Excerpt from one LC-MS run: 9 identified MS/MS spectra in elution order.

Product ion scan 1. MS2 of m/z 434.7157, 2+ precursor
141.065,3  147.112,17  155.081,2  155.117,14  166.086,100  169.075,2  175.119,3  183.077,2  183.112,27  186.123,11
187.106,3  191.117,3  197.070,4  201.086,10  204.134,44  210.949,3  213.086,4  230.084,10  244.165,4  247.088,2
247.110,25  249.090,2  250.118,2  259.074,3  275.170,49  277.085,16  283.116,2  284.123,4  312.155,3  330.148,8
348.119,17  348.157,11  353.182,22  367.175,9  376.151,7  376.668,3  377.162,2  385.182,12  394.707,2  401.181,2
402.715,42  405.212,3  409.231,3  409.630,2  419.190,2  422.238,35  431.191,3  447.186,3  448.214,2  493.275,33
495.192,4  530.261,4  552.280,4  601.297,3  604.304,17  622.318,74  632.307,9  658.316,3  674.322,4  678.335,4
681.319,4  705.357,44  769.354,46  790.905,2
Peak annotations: {"y1": 147.112, "y2": 204.134, "y3": 275.170, "y4": 422.238, "y5": 493.275, "y6": 622.318, "y7": 769.354, "y7^2+": 385.182, "b2": 247.110, "b3": 376.151, "b4": 447.186, "y2-18": 186.123, "y2-17": 187.106, "y4-17": 405.212, "y6-18": 604.304, "y7-64": 705.357, "y7-64^2+": 353.182, "y7-17^2+": 376.668, "b2-64": 183.112, "b3-64": 312.155, "b5-64": 530.261, "b6-64": 601.297, "b7-64": 658.316, "a3": 348.157, "parent-64^2+": 402.715, "internal EA-18": 183.077, "internal EA": 201.086, "internal M[+15.9949]E-28": 249.090, "internal M[+15.9949]E-18": 259.074, "internal M[+15.9949]E": 277.085, "internal M[+15.9949]EA": 348.119, "internal EAFA": 419.190, "internal M[+15.9949]EAF": 495.192}
Suggested sequence: VM[+15.9949]EAFAGK (0.99)
Mass error: +0.9 ppm | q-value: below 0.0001 | Precursor neutral mass: 867.417 Da | Stretches of unproven order: none

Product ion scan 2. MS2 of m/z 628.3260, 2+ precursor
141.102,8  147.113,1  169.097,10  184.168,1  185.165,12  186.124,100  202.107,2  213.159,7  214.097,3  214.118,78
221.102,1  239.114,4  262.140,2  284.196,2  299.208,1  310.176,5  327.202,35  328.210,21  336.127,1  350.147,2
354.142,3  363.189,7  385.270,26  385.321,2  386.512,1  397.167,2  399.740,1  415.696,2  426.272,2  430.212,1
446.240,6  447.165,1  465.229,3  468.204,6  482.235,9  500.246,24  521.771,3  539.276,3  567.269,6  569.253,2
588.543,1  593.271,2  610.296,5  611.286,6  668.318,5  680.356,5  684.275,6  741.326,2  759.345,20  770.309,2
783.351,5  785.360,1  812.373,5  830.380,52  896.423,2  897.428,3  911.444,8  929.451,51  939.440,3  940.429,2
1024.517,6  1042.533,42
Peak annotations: {"y1": 147.113, "y2": 262.140, "y3": 363.189, "y4": 500.246, "y6": 759.345, "y7": 830.380, "y7^2+": 415.696, "y8": 929.451, "y8^2+": 465.229, "y9": 1042.533, "y9^2+": 521.771, "b2": 214.118, "b3": 327.202, "b4": 426.272, "y4-18": 482.235, "y5-18": 610.296, "y7-18": 812.373, "y8-18": 911.444, "y9-18": 1024.517, "b3-17": 310.176, "a2": 186.124, "a3": 299.208, "internal VI-28": 185.165, "internal VI": 213.159, "internal HT-18": 221.102, "internal HT": 239.114, "internal IVA": 284.196, "internal HTD-18": 336.127, "internal HTD": 354.142, "internal MQH": 397.167, "internal VAMQ": 430.212, "internal AMQH": 468.204}
Suggested sequence: NVIVAMQHTDK (0.99)
Mass error: -1.3 ppm | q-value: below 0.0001 | Precursor neutral mass: 1254.637 Da | Stretches of unproven order: N1-V2, M6-Q7

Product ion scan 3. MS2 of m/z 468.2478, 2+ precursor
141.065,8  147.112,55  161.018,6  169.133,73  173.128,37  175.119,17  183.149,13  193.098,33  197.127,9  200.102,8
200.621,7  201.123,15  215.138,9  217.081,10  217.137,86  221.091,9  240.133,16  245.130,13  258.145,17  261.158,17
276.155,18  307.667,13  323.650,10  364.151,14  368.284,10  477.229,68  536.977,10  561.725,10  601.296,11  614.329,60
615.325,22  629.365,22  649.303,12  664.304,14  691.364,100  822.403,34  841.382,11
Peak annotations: {"y1": 147.112, "y2": 276.155, "y4": 477.229, "y6": 691.364, "y7": 822.403, "b2": 245.130, "y2-18": 258.145, "a2": 217.137, "internal LS-28": 173.128, "internal TL-18": 197.127, "internal LS": 201.123, "internal TL": 215.138}
Suggested sequence: IMTLSNEK (0.98)
Mass error: +1.8 ppm | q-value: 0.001 | Precursor neutral mass: 934.481 Da | Stretches of unproven order: T3-L4, S5-N6

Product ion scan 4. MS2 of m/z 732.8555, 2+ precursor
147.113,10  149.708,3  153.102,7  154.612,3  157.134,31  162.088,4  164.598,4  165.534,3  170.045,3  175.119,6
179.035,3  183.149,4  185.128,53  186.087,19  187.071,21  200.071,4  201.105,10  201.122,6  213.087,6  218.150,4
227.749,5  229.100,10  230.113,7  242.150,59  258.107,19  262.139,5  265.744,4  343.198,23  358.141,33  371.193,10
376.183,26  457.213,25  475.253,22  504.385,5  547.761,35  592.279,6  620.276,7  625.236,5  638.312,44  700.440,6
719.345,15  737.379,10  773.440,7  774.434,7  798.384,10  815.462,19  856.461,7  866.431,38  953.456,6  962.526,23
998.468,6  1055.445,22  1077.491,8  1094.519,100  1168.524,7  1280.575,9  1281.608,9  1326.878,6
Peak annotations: {"y1": 147.113, "y2": 262.139, "y3": 376.183, "y4": 475.253, "y5": 638.312, "y6": 737.379, "y7": 866.431, "y9": 1094.519, "y9^2+": 547.761, "y11": 1280.575, "b2": 185.128, "b3": 242.150, "b4": 371.193, "y9-17": 1077.491, "a2": 157.134, "a4": 343.198, "internal GE": 187.071, "internal PM-28": 201.105, "internal PM": 229.100, "internal AGE": 258.107, "internal EPM": 358.141, "internal PMEV": 457.213, "internal PMEVY": 620.276, "internal PMEVYV": 719.345}
Suggested sequence: LAGEPMEVYVNDK (0.99)
Mass error: -0.1 ppm | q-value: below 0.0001 | Precursor neutral mass: 1463.696 Da | Stretches of unproven order: L1-A2, P5-M6

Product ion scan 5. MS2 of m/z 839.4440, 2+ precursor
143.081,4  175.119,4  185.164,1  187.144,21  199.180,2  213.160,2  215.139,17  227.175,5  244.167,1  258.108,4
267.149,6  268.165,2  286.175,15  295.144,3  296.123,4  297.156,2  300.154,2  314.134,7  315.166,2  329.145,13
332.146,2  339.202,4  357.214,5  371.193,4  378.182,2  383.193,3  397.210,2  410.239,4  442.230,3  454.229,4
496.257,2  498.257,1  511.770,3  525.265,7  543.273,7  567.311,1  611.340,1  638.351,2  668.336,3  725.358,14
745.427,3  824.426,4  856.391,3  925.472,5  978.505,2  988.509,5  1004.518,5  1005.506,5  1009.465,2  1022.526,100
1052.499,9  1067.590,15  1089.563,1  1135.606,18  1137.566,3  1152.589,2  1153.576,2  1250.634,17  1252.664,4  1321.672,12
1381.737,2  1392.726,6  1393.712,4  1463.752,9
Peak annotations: {"y1": 175.119, "y4": 496.257, "y6": 668.336, "y7": 725.358, "y8": 824.426, "y9": 925.472, "y10": 1022.526, "y10^2+": 511.770, "y11": 1135.606, "y12": 1250.634, "y13": 1321.672, "y15": 1463.752, "b2": 215.139, "b3": 286.175, "b4": 357.214, "b6": 543.273, "y9-18^2+": 454.229, "y10-18": 1004.518, "y10-17": 1005.506, "b3-18": 268.165, "b4-18": 339.202, "b5-18": 410.239, "b6-18": 525.265, "b7-18": 638.351, "a2": 187.144, "internal AA": 143.081, "internal AAD": 258.108, "internal ADL": 300.154, "internal AAAD": 329.145, "internal AADL": 371.193, "internal ADLP": 397.210}
Suggested sequence: TIAAADLPTVGTAGTYR (0.99)
Mass error: +0.1 ppm | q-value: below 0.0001 | Precursor neutral mass: 1676.873 Da | Stretches of unproven order: T1-I2, T12-A13, G14-Y16

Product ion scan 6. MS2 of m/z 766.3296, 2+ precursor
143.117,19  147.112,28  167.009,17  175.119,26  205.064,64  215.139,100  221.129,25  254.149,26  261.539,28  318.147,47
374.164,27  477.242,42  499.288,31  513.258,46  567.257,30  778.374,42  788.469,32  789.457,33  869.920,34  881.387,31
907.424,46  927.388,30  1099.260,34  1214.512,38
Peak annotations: {"y1": 147.112, "y7": 778.374, "y8": 907.424, "y10": 1214.512, "b2": 205.064, "b3": 318.147, "b3-64": 254.149}
Suggested sequence: M[+15.9949]GLC[+57.0215]FESMNDLAK (0.90)
Mass error: -4.6 ppm | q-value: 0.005 | Precursor neutral mass: 1530.645 Da | Stretches of unproven order: M1-G2, C4-F5, S7-A12

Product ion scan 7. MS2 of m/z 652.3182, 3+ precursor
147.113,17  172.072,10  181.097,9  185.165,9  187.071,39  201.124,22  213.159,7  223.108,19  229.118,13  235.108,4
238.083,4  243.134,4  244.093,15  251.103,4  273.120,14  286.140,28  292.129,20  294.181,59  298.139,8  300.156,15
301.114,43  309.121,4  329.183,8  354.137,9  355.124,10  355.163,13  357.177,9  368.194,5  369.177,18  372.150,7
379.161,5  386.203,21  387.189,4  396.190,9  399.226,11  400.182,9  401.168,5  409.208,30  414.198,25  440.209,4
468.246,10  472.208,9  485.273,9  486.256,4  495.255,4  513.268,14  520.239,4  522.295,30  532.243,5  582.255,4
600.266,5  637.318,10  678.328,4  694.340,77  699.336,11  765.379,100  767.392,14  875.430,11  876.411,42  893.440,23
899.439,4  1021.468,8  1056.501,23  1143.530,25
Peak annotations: {"y1": 147.113, "y2": 294.181, "y3": 409.208, "y4": 522.295, "y5": 637.318, "y6": 694.340, "y7": 765.379, "y8": 893.440, "y9": 1056.501, "y10": 1143.530, "b3": 172.072, "b4": 301.114, "b5": 414.198, "b6": 513.268, "b8": 699.336, "b10": 899.439, "y8-18": 875.430, "y8-17": 876.411, "y9-17^2+": 520.239, "b5-18": 396.190, "b6-18": 495.255, "a4": 273.120, "a5": 386.203, "a6": 485.273, "internal IV-28": 185.165, "internal GE": 187.071, "internal LS": 201.124, "internal IV": 213.159, "internal SY-28": 223.108, "internal DL": 229.118, "internal EI": 243.134, "internal GGE": 244.093, "internal SY": 251.103, "internal VAD": 286.140, "internal YQ": 292.129, "internal GEI": 300.156, "internal GGEI": 357.177, "internal QAGD": 372.150, "internal SYQ": 379.161, "internal ADLS": 387.189, "internal GEIV": 399.226, "internal GDID": 401.168}
Suggested sequence: GGGEIVADLSYQAGDIDFK (0.99)
Mass error: +0.4 ppm | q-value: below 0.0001 | Precursor neutral mass: 1953.933 Da | Stretches of unproven order: A7-D8

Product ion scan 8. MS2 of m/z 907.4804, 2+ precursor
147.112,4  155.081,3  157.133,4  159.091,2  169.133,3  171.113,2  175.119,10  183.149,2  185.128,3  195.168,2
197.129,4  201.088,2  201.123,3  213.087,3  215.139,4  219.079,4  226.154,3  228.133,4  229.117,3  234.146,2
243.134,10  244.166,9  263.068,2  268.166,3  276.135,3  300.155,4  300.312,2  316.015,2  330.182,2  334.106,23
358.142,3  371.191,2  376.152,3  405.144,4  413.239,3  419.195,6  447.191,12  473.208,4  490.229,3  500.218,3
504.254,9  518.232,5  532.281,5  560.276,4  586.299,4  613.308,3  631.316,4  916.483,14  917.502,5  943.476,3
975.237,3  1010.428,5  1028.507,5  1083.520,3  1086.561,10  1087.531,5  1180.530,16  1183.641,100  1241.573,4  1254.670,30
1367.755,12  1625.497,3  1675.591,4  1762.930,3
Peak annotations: {"y1": 175.119, "y5": 504.254, "y9": 916.483, "y12": 1183.641, "y13": 1254.670, "y14": 1367.755, "b2": 219.079, "b3": 334.106, "b4": 447.191, "b5": 560.276, "b6": 631.316, "b2-64": 155.081, "b6-18": 613.308, "a4": 419.195, "a5": 532.281, "internal LA-28": 157.133, "internal GI": 171.113, "internal LA": 185.128, "internal DL-28": 201.123, "internal EI-28": 215.139, "internal GIG": 228.133, "internal DL": 229.117, "internal EI": 243.134, "internal M[+15.9949]D": 263.068, "internal PGI": 268.166, "internal IGE": 300.155, "internal M[+15.9949]DL": 376.152, "internal DLLA": 413.239}
Suggested sequence: AM[+15.9949]DLLAPGIGEIIGGSQR (0.90)
Mass error: +3.2 ppm | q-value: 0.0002 | Precursor neutral mass: 1812.946 Da | Stretches of unproven order: A1-M2, P7-I9, G10-I13, G14-Q17

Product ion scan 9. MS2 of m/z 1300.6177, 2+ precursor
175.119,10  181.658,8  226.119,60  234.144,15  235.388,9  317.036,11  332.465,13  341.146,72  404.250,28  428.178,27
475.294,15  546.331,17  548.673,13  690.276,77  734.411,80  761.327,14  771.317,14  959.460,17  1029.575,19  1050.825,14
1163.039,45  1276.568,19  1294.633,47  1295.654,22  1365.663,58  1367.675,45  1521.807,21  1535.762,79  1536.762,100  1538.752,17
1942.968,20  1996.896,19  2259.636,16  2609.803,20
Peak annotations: {"y2": 234.144, "y4": 404.250, "y5": 475.294, "y6": 546.331, "y8": 734.411, "y13": 1294.633, "y14": 1365.663, "y16": 1535.762, "internal PQD": 341.146, "internal PQDS": 428.178, "internal PQDSFD": 690.276, "y16 13C": 1536.762}
Suggested sequence: EFPQDSFDVGIAESNMVSTAAGLSK (0.90)
Mass error: +3.7 ppm | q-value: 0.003 | Precursor neutral mass: 2599.221 Da | Stretches of unproven order: E1-V9, G10-I11, E13-V17, S18-T19, G22-L23, S24-K25

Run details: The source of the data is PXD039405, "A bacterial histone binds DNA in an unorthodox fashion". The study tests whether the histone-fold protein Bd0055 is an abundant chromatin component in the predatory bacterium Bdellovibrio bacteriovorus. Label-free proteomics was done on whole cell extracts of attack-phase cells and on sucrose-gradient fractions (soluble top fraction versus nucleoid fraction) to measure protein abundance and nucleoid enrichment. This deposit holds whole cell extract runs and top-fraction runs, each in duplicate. The sample: organism: Bdellovibrio bacteriovorus; material: cells; extract: whole cell extract; method: Q Exactive, HCD, 120 min gradient. Protease for the digest: trypsin. Fragmentation used: HCD.